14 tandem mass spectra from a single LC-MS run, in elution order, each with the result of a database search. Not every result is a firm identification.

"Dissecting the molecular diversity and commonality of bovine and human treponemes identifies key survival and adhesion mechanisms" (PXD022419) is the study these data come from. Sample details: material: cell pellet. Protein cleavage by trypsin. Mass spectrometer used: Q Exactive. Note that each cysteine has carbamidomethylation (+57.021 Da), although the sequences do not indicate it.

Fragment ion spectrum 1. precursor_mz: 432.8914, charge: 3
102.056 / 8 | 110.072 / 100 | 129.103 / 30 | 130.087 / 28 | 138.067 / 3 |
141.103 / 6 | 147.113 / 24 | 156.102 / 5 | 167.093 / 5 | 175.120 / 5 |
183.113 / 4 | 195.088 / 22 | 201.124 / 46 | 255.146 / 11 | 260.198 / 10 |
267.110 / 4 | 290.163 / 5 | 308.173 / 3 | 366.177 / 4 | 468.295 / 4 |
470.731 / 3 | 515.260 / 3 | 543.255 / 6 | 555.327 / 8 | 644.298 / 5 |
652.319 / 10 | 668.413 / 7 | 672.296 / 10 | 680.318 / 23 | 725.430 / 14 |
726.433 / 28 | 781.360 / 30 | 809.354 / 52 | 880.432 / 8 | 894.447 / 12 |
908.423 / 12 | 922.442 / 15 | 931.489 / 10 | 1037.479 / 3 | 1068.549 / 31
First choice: DLHEREQELK
Assignment confidence: 0.99
Mass error: +4.2 ppm
Measured neutral mass: 1295.652 Da
Labelled peaks:
* 102.056 = immonium E
* 110.072 = immonium H
* 129.103 = y1-H2O
* 130.087 = y1-NH3
* 147.113 = y1
* 201.124 = a2
* 260.198 = y2
* 267.110 = internal HE
* 366.177 = b3
* 543.255 = internal EREQ
* 880.432 = a7
* 908.423 = b7
* 931.489 = y7
* 1037.479 = b8
* 1068.549 = y8
Apparently also in the isolation window: HGISPVPR, 2+, precursor 431.75. Ions: y1 175.120, b2 195.088, b3 308.173, y4 468.295, y5 555.327, y6 668.413, y7 725.430

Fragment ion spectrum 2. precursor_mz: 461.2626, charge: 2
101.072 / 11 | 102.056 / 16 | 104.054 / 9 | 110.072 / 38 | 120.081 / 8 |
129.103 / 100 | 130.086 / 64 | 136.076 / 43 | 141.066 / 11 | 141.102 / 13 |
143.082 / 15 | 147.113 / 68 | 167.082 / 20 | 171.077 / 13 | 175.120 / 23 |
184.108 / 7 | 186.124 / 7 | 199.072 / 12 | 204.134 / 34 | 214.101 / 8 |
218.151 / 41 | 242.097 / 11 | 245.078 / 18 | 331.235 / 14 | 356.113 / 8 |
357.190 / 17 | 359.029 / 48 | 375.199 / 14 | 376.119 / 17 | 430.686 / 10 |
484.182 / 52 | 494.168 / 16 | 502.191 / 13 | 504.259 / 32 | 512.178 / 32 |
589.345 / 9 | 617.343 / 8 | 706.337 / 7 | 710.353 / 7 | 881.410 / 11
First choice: RAEFLTGK
Assignment confidence: 0.99
Mass error: +2.9 ppm
Measured neutral mass: 920.511 Da
Labelled peaks:
* 102.056 = immonium E
* 120.081 = immonium F
* 129.103 = y1-H2O
* 130.086 = y1-NH3
* 147.113 = y1
* 186.124 = y2-H2O
* 204.134 = y2
* 357.190 = b3
* 504.259 = b4
* 589.345 = a5
* 617.343 = b5

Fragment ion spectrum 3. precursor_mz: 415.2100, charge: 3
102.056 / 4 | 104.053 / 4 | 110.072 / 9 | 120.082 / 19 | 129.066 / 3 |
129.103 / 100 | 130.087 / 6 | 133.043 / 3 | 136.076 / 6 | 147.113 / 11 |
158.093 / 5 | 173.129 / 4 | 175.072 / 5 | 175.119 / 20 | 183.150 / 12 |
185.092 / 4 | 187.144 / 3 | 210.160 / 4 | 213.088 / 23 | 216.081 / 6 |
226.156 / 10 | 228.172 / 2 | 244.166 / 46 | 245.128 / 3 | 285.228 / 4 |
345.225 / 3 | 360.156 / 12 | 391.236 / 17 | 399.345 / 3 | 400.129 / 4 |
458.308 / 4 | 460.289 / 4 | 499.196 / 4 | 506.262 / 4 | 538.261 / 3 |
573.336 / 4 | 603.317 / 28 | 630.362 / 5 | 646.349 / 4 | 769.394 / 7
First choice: HM(ox)DVVADSVVR
Assignment confidence: 0.90
Mass error: +4.4 ppm
Measured neutral mass: 1242.608 Da
Labelled peaks:
* 104.053 = immonium M
* 110.072 = immonium H
* 158.093 = y1-NH3
* 175.119 = y1
* 400.129 = b3
* 460.289 = y4
* 499.196 = b4
* 646.349 = y6

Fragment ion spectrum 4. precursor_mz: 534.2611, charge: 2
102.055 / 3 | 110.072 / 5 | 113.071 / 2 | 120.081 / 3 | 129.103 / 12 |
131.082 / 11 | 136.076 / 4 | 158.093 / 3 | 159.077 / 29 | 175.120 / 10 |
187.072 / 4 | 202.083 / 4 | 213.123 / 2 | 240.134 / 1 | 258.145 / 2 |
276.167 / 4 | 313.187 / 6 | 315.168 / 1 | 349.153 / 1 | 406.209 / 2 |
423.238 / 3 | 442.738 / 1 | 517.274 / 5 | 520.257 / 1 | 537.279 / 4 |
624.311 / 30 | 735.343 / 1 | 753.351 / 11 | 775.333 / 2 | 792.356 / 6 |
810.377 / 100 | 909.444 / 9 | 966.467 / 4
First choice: TGVGESNFTR
Assignment confidence: 0.99
Mass error: +3.1 ppm
Measured neutral mass: 1066.508 Da
Labelled peaks:
* 102.055 = immonium E
* 120.081 = immonium F
* 131.082 = a2
* 158.093 = y1-NH3
* 159.077 = b2
* 175.120 = y1
* 187.072 = internal GE
* 202.083 = internal SN
* 240.134 = b3-H2O
* 258.145 = b3
* 276.167 = y2
* 315.168 = b4
* 349.153 = internal SNF
* 406.209 = y3-NH3
* 423.238 = y3
* 520.257 = y4-NH3
* 537.279 = y4
* 624.311 = y5
* 735.343 = y6-H2O
* 753.351 = y6
* 775.333 = b8-NH3
* 792.356 = b8
* 810.377 = y7
* 909.444 = y8
* 966.467 = y9

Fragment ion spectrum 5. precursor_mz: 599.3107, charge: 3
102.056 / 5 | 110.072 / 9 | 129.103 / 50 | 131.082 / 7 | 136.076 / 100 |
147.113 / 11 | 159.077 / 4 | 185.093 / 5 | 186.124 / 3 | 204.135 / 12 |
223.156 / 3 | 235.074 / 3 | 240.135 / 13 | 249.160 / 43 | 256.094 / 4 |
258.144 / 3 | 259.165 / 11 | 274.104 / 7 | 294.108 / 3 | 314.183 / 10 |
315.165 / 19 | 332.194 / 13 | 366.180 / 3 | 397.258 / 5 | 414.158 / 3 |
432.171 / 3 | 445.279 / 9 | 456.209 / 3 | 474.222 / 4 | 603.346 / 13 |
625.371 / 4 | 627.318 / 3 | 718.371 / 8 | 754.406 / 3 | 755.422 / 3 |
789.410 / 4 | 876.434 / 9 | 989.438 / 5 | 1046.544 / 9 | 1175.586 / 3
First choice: LYSEKEGLSADSAIQGK
Assignment confidence: 0.99
Mass error: +5.7 ppm
Measured neutral mass: 1794.910 Da
Labelled peaks:
* 102.056 = immonium E
* 129.103 = y1-H2O
* 131.082 = internal SA-CO
* 136.076 = immonium Y
* 147.113 = y1
* 159.077 = internal SA
* 186.124 = y2-H2O
* 204.135 = y2
* 240.135 = internal EK-H2O
* 249.160 = a2
* 256.094 = internal SAD-H2O
* 258.144 = internal EK
* 274.104 = internal SAD
* 314.183 = y3-H2O
* 315.165 = y3-NH3
* 332.194 = y3
* 445.279 = y4
* 474.222 = internal SEKE
* 603.346 = y6
* 718.371 = y7
* 789.410 = y8
* 876.434 = y9
* 1046.544 = y11
* 1175.586 = y12

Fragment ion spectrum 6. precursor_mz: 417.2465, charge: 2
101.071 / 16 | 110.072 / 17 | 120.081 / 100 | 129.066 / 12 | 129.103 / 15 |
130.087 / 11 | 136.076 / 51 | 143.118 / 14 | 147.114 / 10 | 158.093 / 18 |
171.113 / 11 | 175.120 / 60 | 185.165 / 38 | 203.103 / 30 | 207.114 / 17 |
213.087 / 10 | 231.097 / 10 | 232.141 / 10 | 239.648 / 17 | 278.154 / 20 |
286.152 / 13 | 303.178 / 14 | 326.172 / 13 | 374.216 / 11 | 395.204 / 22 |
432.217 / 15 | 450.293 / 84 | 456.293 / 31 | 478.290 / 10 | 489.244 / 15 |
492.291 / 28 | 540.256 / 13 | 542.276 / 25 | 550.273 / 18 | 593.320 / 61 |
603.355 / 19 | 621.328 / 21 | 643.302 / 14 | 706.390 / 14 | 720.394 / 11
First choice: LVETLMK
Assignment confidence: 0.99
Mass error: +6.7 ppm
Measured neutral mass: 832.478 Da
Labelled peaks:
* 129.103 = y1-H2O
* 130.087 = y1-NH3
* 147.114 = y1
* 185.165 = a2
* 278.154 = y2
* 374.216 = y3-NH3
* 492.291 = y4
* 621.328 = y5
* 720.394 = y6
Apparently also in the isolation window: LRAHDLFYGR, 3+, precursor 416.56. Ions: y1 175.120, y2 232.141, y3 395.204, b4 478.290, y4 542.276, b5 593.320

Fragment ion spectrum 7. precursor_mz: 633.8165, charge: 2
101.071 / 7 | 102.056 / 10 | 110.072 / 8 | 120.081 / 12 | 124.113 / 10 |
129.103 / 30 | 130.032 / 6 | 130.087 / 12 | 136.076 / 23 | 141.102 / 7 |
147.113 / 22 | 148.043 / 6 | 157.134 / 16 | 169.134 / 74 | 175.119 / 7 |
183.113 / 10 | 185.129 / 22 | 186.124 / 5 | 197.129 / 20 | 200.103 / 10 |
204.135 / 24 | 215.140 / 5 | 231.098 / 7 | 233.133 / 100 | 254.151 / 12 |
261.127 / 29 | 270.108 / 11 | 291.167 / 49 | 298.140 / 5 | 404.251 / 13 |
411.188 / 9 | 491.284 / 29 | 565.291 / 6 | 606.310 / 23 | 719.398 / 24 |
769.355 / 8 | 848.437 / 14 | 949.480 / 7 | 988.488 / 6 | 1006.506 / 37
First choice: M(ox)LGTEIDSLSGK
Assignment confidence: 0.99
Mass error: +0.9 ppm
Measured neutral mass: 1265.618 Da
Labelled peaks:
* 102.056 = immonium E
* 129.103 = y1-H2O
* 130.087 = y1-NH3
* 147.113 = y1
* 186.124 = y2-H2O
* 197.129 = b2-CH4SO
* 204.135 = y2
* 231.098 = internal TE
* 233.133 = a2
* 254.151 = b3-CH4SO
* 261.127 = b2
* 291.167 = y3
* 404.251 = y4
* 491.284 = y5
* 606.310 = y6
* 719.398 = y7
* 848.437 = y8
* 949.480 = y9
* 988.488 = y10-H2O
* 1006.506 = y10

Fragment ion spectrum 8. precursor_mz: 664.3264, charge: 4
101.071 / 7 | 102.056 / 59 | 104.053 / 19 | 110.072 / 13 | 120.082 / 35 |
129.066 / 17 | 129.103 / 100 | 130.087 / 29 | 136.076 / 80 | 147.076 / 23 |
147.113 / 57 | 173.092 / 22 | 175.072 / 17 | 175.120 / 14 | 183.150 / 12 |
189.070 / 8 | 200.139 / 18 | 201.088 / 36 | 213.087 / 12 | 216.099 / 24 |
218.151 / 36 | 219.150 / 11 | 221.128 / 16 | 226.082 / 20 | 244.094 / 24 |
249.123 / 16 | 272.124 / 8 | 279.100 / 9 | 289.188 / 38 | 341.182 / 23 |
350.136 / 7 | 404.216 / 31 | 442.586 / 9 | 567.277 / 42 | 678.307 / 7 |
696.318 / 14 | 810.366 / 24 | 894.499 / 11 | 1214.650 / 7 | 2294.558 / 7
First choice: SSNPDKPIKTFVMGVNENEYDAAK
Assignment confidence: 0.90
Mass error: +2.7 ppm
Measured neutral mass: 2653.276 Da
Labelled peaks:
* 102.056 = immonium E
* 104.053 = immonium M
* 120.082 = immonium F
* 129.103 = y1-H2O
* 130.087 = y1-NH3
* 136.076 = immonium Y
* 147.076 = a2
* 147.113 = y1
* 175.072 = b2
* 189.070 = internal MG
* 200.139 = y2-H2O
* 213.087 = internal PD
* 216.099 = internal NE-CO
* 218.151 = y2
* 221.128 = internal TF-CO
* 226.082 = internal NE-H2O
* 244.094 = internal NE
* 249.123 = internal TF
* 279.100 = internal YD
* 289.188 = y3
* 341.182 = internal PDK
* 350.136 = internal YDA
* 404.216 = y4
* 567.277 = y5
* 678.307 = y6-H2O
* 696.318 = y6
* 810.366 = y7

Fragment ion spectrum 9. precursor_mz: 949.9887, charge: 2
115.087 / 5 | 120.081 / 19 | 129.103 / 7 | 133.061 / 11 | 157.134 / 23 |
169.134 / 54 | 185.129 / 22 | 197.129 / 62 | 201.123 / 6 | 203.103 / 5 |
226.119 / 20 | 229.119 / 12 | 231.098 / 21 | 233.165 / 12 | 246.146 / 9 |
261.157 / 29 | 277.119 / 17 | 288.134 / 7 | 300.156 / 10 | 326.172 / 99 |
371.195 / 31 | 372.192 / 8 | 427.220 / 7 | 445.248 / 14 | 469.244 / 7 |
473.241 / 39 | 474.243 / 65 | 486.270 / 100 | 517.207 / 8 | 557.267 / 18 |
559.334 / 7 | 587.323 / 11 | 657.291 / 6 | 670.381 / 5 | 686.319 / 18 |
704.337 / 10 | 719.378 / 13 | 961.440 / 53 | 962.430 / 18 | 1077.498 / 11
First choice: AIADIDAAM(ox)QAAAALPQNK
Assignment confidence: 0.90
Mass error: +3.2 ppm
Measured neutral mass: 1897.963 Da
Labelled peaks:
* 129.103 = y1-H2O
* 157.134 = a2
* 185.129 = b2
* 261.157 = y2
* 300.156 = internal IAD
* 371.195 = b4
* 372.192 = y3-NH3
* 469.244 = y4-NH3
* 486.270 = y4

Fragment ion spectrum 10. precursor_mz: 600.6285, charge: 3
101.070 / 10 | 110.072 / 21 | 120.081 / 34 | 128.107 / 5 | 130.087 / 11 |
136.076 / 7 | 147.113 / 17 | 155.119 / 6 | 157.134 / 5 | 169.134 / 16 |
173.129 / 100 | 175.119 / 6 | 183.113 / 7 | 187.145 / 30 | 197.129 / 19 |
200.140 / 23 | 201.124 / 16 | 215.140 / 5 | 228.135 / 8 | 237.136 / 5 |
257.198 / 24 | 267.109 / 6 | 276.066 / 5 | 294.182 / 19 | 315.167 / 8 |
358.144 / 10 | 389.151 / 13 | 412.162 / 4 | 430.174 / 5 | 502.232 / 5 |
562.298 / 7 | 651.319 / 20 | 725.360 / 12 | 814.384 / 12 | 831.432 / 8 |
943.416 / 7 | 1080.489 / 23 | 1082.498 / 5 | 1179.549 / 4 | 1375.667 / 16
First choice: ICDIIQSGNFTQFEK
Assignment confidence: 0.60
Measured neutral mass: 1798.864 Da
Labelled peaks:
* 101.070 = immonium Q
* 120.081 = immonium F
* 130.087 = y1-NH3
* 147.113 = y1
* 389.151 = b3
* 502.232 = b4
* 725.360 = b6-H2O

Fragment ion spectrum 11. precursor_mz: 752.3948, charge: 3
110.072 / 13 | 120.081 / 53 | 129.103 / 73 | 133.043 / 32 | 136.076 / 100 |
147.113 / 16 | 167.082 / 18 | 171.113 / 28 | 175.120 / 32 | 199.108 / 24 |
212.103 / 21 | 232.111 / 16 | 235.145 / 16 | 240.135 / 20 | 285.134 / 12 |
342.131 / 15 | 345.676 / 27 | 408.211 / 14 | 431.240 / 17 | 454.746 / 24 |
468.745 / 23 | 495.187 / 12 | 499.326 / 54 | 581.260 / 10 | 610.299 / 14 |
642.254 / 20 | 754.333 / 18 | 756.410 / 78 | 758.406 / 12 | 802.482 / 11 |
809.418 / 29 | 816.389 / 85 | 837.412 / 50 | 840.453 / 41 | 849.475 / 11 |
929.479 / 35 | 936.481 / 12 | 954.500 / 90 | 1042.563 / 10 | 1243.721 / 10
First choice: IKECDAVIICVPTPLDHFK
Assignment confidence: 0.90
Mass error: +6.0 ppm
Measured neutral mass: 2254.163 Da
Labelled peaks:
* 110.072 = immonium H
* 120.081 = immonium F
* 129.103 = y1-H2O
* 133.043 = immonium C(cam)
* 147.113 = y1
* 431.240 = y3
* 468.745 = y8-H2O^2
* 610.299 = internal PLDHF
* 756.410 = y6
* 816.389 = b7
* 929.479 = b8
* 954.500 = y8
* 1042.563 = b9

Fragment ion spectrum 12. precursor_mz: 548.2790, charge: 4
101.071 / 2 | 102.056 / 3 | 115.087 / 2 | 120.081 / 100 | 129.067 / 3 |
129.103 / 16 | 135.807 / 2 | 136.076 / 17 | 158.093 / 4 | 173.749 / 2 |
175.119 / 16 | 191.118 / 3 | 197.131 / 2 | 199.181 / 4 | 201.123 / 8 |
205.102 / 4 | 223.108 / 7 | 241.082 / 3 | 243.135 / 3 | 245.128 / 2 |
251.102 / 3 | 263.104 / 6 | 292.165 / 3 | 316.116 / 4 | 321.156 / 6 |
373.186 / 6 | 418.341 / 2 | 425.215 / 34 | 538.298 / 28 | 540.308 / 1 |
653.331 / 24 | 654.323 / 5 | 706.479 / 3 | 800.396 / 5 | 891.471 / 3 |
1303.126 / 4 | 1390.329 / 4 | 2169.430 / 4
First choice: YKNPFQILEEGAFDISYR
Assignment confidence: 0.90
Mass error: +3.5 ppm
Measured neutral mass: 2189.087 Da
Labelled peaks:
* 101.071 = immonium Q
* 102.056 = immonium E
* 120.081 = immonium F
* 129.067 = internal GA
* 136.076 = immonium Y
* 158.093 = y1-NH3
* 175.119 = y1
* 201.123 = internal IS
* 223.108 = internal SY-CO
* 243.135 = internal LE
* 245.128 = internal PF
* 251.102 = internal SY
* 263.104 = internal FD
* 292.165 = b2
* 316.116 = internal EEG
* 321.156 = y2-NH3
* 373.186 = internal PFQ
* 425.215 = y3
* 538.298 = y4
* 653.331 = y5
* 800.396 = y6
* 891.471 = b7

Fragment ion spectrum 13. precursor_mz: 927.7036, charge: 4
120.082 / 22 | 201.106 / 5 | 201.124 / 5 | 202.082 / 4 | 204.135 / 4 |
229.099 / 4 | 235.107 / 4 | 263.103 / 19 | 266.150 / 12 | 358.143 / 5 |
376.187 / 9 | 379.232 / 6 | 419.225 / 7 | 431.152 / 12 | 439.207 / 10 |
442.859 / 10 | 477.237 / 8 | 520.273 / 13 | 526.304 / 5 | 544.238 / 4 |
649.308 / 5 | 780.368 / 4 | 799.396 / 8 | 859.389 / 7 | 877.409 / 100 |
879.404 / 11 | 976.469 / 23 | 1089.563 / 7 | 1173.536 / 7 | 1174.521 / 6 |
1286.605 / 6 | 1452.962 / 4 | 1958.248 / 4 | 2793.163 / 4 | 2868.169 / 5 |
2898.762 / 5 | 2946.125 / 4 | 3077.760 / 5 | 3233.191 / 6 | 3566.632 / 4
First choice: FDLTPPALFTGDNMEISNNDIEALIVPMETSQGK
Assignment confidence: 0.90
Mass error: +2.9 ppm
Measured neutral mass: 3706.785 Da
Labelled peaks:
* 120.082 = immonium F
* 201.106 = internal PM-CO
* 201.124 = internal IS
* 202.082 = internal SN
* 204.135 = y2
* 229.099 = internal PM
* 235.107 = a2
* 263.103 = b2
* 266.150 = internal PPA
* 358.143 = internal PME
* 376.187 = b3
* 379.232 = internal PPAL
* 419.225 = y4
* 431.152 = internal SNND
* 439.207 = y8^2
* 477.237 = b4
* 520.273 = y5
* 526.304 = internal PPALF
* 859.389 = y8-H2O
* 877.409 = y8
* 976.469 = y9
* 1089.563 = y10

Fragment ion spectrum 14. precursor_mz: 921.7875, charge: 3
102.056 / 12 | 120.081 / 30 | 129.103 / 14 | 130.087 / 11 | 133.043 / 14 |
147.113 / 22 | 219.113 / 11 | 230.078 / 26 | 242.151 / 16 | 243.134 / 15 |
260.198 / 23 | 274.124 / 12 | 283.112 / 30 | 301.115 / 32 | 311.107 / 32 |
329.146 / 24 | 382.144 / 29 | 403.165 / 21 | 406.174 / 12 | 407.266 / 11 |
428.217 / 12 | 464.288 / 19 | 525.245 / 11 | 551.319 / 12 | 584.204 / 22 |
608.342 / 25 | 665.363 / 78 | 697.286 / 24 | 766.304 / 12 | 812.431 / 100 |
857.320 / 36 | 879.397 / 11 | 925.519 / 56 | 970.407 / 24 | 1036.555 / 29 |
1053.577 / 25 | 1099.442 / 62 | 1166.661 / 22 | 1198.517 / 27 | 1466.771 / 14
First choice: M(ox)YASDICLEVVNDALQIFGGSGFLK
Assignment confidence: 0.99
Mass error: +4.0 ppm
Measured neutral mass: 2762.341 Da
Labelled peaks:
* 102.056 = immonium E
* 120.081 = immonium F
* 129.103 = y1-H2O
* 130.087 = y1-NH3
* 133.043 = immonium C(cam)
* 147.113 = y1
* 230.078 = internal ND
* 242.151 = internal LQ
* 243.134 = internal LE
* 260.198 = y2
* 274.124 = internal IC
* 283.112 = a2
* 301.115 = internal NDA
* 311.107 = b2
* 329.146 = internal VND
* 382.144 = b3
* 403.165 = internal CLE
* 407.266 = y3
* 428.217 = internal VVND
* 464.288 = y4
* 551.319 = y5
* 584.204 = b5
* 608.342 = y6
* 665.363 = y7
* 697.286 = b6
* 812.431 = y8
* 857.320 = b7
* 925.519 = y9
* 970.407 = b8
* 1036.555 = y10-NH3
* 1053.577 = y10
* 1099.442 = b9
* 1166.661 = y11
* 1198.517 = b10
* 1466.771 = y14